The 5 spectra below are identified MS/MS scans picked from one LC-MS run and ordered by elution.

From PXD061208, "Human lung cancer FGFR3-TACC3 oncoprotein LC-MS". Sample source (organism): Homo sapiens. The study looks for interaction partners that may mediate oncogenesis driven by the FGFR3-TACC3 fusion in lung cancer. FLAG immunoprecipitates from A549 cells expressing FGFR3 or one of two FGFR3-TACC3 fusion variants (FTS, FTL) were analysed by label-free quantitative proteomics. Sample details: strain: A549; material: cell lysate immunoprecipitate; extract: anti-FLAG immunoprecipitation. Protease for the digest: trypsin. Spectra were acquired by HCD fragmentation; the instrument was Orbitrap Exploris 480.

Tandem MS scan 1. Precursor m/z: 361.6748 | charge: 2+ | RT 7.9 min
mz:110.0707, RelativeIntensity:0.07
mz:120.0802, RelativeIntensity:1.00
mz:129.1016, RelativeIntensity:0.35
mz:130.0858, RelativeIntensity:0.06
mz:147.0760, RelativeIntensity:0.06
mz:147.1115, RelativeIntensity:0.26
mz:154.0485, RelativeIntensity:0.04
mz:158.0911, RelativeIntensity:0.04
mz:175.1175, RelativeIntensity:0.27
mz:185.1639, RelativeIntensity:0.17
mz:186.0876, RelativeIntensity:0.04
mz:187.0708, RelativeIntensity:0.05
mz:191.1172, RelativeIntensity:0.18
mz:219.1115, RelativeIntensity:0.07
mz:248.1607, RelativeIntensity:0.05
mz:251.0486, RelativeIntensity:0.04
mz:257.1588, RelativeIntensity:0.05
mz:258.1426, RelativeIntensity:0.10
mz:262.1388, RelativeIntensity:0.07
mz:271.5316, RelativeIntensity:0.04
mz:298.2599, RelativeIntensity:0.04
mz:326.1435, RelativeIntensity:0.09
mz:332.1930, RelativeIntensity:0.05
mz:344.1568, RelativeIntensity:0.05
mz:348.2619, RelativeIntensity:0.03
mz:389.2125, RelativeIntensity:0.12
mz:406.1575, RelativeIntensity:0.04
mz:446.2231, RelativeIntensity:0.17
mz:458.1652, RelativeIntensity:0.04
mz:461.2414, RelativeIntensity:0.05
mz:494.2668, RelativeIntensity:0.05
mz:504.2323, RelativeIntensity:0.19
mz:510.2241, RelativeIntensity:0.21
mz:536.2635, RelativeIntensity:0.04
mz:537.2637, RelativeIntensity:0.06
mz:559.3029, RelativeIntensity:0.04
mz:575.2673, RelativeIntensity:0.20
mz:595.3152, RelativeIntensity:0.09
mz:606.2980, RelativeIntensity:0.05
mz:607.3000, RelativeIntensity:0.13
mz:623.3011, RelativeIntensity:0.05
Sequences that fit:
* FADGGQK (0.98)
Modifications: none | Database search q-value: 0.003 | Precursor neutral mass: 721.335 Da | Residues whose order the peaks leave open: G5-Q6
Identified fragments:
- immonium F, 120.0802
- y1-H2O, 129.1016
- y1-NH3, 130.0858
- y1, 147.1115
- int GQ-CO, 158.0911
- int GQ, 186.0876
- int AD, 187.0708
- a2, 191.1172
- b2, 219.1115
- y2-H2O, 257.1588
- y2-NH3, 258.1426
- y3, 332.1930
- y4, 389.2125
- y5, 504.2323
- y6, 575.2673

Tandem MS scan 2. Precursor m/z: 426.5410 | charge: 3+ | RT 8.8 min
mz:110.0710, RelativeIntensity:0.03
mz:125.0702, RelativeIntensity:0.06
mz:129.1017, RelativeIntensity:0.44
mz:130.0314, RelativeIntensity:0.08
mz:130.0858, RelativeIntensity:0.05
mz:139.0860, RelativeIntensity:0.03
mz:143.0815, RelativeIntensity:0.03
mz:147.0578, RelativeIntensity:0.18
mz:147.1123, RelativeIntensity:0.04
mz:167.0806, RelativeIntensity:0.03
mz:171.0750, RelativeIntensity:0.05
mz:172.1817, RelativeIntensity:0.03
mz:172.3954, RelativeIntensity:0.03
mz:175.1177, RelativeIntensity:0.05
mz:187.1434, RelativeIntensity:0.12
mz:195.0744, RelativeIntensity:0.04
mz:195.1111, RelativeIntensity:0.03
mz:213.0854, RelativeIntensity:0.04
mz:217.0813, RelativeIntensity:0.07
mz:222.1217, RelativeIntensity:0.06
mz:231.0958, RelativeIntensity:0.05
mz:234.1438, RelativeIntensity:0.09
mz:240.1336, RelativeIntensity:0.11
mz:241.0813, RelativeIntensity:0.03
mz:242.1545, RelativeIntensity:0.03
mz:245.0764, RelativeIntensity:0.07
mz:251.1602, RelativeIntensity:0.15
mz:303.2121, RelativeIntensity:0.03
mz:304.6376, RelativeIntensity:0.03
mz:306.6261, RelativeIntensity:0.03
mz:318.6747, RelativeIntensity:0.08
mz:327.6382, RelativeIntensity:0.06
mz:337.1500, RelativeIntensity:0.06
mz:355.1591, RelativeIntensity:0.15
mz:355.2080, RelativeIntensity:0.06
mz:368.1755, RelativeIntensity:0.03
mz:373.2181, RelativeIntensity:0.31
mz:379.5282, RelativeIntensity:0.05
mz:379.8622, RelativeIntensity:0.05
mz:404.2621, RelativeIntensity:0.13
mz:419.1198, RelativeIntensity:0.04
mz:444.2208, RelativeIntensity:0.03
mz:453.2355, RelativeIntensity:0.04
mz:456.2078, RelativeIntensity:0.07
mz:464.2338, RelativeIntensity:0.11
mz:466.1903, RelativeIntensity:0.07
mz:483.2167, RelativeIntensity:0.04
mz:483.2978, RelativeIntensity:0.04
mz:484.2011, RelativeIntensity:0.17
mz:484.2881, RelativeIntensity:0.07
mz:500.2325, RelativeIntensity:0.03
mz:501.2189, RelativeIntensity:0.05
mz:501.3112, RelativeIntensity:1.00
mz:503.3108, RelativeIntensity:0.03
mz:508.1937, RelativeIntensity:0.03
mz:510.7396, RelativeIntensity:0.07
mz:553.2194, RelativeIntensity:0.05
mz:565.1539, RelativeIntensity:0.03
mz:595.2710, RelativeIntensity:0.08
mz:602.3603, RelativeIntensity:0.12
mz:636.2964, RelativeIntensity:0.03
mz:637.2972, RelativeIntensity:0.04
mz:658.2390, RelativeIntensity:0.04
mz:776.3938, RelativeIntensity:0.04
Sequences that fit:
* EKDEC[+71.0371]TPTRK (0.90)
Precursor neutral mass: 1276.601 Da
Identified fragments:
- y1-H2O, 129.1017
- y1-NH3, 130.0858
- y1, 147.1123
- int DE-CO, 217.0813
- b2-H2O, 240.1336
- y4-H2O^2+, 242.1545
- int DE, 245.0764
- y4^2+, 251.1602
- y2, 303.2121
- b3-H2O, 355.1591
- int PTR, 355.2080
- y3, 404.2621
- int DEC[+71.0371], 419.1198
- y7-H2O^2+, 444.2208
- y4-H2O, 483.2978
- b4-H2O, 484.2011
- y4-NH3, 484.2881
- y4, 501.3112
- y8^2+, 510.7396
- y5, 602.3603
- b5-H2O, 658.2390
- y6, 776.3938

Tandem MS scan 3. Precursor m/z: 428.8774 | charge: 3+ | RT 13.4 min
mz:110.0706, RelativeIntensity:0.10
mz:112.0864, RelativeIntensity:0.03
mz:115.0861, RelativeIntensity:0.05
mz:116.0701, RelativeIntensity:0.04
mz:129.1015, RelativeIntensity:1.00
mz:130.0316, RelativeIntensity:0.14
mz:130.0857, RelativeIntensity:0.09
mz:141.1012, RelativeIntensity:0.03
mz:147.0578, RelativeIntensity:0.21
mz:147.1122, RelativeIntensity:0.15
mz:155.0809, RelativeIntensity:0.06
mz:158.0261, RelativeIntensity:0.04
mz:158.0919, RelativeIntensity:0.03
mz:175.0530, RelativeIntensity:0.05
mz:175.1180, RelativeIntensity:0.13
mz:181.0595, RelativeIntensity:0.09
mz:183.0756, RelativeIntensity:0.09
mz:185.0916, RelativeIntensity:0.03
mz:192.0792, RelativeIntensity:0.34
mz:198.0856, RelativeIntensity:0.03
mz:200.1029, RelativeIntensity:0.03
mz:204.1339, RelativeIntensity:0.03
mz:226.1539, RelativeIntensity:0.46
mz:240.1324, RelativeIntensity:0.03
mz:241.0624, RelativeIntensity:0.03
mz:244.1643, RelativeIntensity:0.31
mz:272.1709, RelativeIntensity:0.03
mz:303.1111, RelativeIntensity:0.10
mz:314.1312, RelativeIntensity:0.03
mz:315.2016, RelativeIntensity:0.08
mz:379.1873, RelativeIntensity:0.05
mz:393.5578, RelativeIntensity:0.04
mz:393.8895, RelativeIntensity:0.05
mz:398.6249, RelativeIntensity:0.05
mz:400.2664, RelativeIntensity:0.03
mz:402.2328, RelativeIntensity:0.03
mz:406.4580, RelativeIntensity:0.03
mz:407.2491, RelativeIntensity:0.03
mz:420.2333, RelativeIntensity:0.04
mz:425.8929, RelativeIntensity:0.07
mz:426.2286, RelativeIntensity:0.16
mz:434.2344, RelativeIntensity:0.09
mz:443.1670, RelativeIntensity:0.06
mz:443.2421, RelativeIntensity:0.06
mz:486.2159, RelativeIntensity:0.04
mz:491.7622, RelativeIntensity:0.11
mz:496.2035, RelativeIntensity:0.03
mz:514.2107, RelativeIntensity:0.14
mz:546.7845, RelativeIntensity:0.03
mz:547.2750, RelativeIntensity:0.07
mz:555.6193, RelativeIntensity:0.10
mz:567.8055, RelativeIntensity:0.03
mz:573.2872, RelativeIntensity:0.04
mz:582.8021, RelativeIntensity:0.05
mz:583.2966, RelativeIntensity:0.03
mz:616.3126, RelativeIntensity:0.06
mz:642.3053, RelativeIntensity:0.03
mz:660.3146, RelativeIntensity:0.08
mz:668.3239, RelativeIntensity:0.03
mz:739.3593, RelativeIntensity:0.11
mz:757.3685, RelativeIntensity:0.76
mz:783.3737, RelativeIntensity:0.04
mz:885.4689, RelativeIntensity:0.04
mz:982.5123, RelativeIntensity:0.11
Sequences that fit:
* C[+71.0371]QPKPSEEAPK (0.90)
Precursor neutral mass: 1283.610 Da
Identified fragments:
- y1-H2O, 129.1015
- y1-NH3, 130.0857
- a1, 147.0578
- y1, 147.1122
- int PS, 185.0916
- y2-H2O, 226.1539
- y2, 244.1643
- b2, 303.1111
- int PSE, 314.1312
- y3, 315.2016
- y7^2+, 379.1873
- y4-H2O, 426.2286
- y8-H2O^2+, 434.2344
- y8^2+, 443.2421
- y9^2+, 491.7622
- int PSEEA, 514.2107
- y10-H2O^2+, 546.7845
- y10-NH3^2+, 547.2750
- y5, 573.2872
- y6-H2O, 642.3053
- y6, 660.3146
- int PKPSEE, 668.3239
- y7-H2O, 739.3593
- y7, 757.3685
- y8, 885.4689
- y9, 982.5123

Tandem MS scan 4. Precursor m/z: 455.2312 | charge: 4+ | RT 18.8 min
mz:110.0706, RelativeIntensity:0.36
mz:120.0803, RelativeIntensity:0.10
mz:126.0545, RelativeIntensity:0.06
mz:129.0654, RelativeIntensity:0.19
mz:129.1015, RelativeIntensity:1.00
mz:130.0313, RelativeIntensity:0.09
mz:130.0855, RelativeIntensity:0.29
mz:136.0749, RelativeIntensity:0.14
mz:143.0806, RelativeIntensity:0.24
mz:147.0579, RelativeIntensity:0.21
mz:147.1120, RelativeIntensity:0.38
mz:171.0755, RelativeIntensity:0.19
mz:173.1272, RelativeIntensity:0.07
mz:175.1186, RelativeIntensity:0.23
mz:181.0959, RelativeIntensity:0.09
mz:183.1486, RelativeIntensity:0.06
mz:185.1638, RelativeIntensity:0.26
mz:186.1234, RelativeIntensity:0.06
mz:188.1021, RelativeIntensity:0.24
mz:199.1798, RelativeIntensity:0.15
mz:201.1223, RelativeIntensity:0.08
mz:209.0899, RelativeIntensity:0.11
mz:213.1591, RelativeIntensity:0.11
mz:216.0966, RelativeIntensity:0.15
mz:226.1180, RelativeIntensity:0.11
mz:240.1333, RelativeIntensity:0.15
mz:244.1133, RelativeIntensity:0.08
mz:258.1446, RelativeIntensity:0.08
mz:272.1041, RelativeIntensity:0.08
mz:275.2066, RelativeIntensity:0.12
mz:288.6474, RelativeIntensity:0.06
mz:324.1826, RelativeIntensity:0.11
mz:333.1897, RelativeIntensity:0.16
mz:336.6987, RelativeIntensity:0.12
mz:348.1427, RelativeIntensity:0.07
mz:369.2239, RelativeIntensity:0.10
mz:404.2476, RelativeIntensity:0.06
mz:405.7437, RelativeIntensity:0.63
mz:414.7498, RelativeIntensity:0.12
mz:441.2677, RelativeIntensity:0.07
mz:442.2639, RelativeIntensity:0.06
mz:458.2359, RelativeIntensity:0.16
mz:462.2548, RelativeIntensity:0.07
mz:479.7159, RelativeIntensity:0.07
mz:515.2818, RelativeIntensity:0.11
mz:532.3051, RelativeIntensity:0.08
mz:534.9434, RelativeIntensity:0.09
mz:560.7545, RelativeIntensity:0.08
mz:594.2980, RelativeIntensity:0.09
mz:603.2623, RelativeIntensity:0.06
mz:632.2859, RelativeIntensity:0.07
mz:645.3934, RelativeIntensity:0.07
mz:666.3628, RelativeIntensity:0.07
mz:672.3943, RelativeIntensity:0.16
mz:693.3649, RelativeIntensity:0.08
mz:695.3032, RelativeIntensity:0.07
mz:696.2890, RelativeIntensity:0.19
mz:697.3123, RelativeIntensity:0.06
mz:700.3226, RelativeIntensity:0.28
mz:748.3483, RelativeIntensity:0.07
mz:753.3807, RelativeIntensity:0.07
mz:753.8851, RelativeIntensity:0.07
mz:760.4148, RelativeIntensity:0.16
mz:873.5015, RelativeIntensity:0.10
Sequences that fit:
* NTPC[+71.0371]SENKLDIQEKK (0.90)
Precursor neutral mass: 1816.896 Da
Identified fragments:
- y1-H2O, 129.1015
- y1-NH3, 130.0855
- y1, 147.1120
- a2, 188.1021
- b2, 216.0966
- y4-NH3^2+, 258.1446
- y2, 275.2066
- y3, 404.2476
- y4-NH3, 515.2818
- y4, 532.3051
- y13^3+, 534.9434
- y5, 645.3934
- y11^2+, 666.3628
- y12^2+, 753.3807
- y12^2+ 13C, 753.8851
- y6, 760.4148
- y7, 873.5015

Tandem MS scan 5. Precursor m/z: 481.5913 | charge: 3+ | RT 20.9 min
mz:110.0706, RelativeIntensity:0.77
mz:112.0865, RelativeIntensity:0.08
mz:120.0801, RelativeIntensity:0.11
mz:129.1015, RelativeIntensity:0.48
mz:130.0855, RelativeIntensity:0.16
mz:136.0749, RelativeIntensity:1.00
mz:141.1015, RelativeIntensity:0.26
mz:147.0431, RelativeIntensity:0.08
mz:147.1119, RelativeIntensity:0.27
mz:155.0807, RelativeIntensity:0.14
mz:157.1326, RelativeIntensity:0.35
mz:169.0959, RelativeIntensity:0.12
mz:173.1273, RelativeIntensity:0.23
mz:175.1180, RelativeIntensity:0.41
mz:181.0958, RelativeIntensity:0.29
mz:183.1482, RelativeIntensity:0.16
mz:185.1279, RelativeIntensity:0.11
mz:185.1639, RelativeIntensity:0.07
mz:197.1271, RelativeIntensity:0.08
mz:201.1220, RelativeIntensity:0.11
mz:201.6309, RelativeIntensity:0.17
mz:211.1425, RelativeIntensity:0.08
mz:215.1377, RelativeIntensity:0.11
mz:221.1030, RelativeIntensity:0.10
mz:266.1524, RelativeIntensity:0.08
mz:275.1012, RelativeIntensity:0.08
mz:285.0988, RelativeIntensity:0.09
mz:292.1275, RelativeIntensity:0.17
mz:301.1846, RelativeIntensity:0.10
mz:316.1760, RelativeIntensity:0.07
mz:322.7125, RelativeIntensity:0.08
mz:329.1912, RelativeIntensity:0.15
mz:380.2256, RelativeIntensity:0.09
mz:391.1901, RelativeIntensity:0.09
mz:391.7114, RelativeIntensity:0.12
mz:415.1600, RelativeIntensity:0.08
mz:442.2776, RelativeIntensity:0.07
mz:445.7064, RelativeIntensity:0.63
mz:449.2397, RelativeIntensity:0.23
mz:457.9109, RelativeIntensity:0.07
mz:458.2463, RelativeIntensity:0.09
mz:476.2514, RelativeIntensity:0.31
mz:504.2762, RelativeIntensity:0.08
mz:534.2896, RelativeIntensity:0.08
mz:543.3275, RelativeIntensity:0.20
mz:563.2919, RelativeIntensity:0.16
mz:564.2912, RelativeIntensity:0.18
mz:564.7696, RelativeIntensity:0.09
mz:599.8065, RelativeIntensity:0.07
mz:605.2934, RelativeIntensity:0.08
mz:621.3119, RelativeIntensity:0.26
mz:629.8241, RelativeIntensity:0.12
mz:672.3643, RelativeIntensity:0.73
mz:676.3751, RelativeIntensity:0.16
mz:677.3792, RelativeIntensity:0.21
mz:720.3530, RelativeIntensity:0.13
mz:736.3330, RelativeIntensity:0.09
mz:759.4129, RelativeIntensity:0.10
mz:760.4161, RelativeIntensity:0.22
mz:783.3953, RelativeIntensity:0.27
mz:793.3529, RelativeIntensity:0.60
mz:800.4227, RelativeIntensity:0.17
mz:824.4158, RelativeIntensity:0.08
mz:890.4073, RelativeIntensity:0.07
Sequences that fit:
* ALLEREAEEARR (0.90)
Modifications: none | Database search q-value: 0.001 | Precursor neutral mass: 1441.752 Da | Residues whose order the peaks leave open: L3-E8, A10-R11
Identified fragments:
- immonium R-NH3, 112.0865
- a2, 157.1326
- y1, 175.1180
- b2, 185.1279
- y3^2+, 201.6309
- y4^2+, 266.1524
- y11^3+, 457.9109
- y11^3+ 13C, 458.2463
- y9-NH3^2+, 564.7696
- y10-NH3^2+, 621.3119
- y10^2+, 629.8241